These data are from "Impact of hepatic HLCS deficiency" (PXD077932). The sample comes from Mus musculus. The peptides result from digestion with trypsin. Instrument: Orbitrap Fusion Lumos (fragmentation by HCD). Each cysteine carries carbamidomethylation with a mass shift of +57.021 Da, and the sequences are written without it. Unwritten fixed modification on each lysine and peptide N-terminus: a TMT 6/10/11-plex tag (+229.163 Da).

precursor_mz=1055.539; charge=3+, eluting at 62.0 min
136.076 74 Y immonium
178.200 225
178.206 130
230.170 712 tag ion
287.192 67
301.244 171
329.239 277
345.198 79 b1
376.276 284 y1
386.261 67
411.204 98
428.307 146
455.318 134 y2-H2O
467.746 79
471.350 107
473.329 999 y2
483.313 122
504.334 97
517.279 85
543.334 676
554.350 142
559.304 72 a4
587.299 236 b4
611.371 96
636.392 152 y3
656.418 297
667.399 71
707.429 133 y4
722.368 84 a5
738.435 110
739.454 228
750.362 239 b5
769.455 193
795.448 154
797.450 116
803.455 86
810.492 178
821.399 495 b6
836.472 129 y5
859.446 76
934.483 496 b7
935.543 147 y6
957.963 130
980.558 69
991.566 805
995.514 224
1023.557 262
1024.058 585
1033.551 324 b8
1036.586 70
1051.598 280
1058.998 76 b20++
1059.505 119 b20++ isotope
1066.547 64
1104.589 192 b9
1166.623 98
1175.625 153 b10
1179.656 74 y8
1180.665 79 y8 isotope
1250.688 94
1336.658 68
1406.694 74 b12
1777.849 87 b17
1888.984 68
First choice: DGGQYALVAACAAGGQ[+0.9840]GHAMIVEAYPK [likely]; else DGGQYALVAACAAGGQGHAMIVEAYPK with an M+1 precursor [unlikely]
Protein's organism: Mus musculus